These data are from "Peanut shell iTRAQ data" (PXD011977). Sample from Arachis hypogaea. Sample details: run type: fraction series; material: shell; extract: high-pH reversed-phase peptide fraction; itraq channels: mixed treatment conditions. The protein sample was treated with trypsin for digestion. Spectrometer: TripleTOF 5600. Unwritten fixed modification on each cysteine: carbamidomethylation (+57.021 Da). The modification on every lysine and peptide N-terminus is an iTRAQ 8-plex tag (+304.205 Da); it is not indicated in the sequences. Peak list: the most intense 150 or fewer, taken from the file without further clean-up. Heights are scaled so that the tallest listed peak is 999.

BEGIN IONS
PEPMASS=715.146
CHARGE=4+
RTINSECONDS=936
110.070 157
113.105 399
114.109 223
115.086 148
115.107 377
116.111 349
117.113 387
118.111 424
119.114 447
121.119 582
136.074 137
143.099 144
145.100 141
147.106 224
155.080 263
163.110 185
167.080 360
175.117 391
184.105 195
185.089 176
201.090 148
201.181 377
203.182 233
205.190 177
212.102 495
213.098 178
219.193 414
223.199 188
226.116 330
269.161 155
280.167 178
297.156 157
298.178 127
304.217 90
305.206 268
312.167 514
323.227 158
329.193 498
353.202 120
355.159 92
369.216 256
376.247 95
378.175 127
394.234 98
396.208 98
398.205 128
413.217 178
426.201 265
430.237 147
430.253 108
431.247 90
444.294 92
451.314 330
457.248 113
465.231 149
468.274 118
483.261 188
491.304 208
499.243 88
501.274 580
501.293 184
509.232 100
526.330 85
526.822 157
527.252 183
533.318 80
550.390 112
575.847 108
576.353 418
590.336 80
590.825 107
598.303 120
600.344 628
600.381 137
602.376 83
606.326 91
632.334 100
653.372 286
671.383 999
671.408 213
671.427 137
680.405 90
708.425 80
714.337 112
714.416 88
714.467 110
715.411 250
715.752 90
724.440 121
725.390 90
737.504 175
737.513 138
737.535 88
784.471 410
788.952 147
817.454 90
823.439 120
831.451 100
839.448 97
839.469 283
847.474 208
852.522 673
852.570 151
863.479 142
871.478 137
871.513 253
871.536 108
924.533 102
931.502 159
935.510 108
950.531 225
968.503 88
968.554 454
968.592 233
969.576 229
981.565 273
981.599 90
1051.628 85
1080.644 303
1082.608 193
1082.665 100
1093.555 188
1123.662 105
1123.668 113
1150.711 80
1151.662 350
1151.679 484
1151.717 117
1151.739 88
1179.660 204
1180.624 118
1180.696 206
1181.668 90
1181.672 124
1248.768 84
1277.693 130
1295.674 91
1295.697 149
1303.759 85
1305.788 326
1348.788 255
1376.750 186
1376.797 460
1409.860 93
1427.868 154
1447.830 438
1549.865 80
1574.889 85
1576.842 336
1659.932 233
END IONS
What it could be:
1. KN(+0.98)EVAPGAAETPN(+0.98)PSLAVATPGR, 55%
2. KN(+0.98)EVAPGAAETPNPSLAVATPGR selected as M+1, 40%
Source protein: H15 domain-containing protein (Ahy_B05g075290, A0A444Z0V8); Location: 210-232; Species: Arachis hypogaea; Precursor neutral mass: 2856.555 Da
Fragment assignments, taking the likeliest candidate: 113.105 reporter | 114.109 reporter | 115.107 reporter | 116.111 reporter | 117.113 reporter | 118.111 reporter | 119.114 reporter | 121.119 reporter | 175.117 y1 | 226.116 internal APG | 280.167 internal PSL-H2O | 297.156 internal APGA | 298.178 internal PSL | 312.167 y3-NH3 | 329.193 y3 | 369.216 internal PSLA | 413.217 y4-NH3 | 426.201 internal PGAAE | 430.237 y4 | 483.261 y5-H2O | 491.304 b3^2 | 501.274 y5 | 576.353 b5^2 | 590.825 y12^2 | 600.344 y6 | 632.334 y13-H2O^2 | 653.372 b7^2 | 671.383 y7 | 737.513 b1 | 784.471 y8 | 788.952 b10^2 | 839.469 b11^2 | 852.522 b2 | 871.513 y9 | 950.531 y10-H2O | 968.554 y10 | 981.565 b3 | 1080.644 b4 | 1151.679 b5 | 1180.624 y12 | 1376.797 b8 | 1447.830 b9 | 1659.932 b11-H2O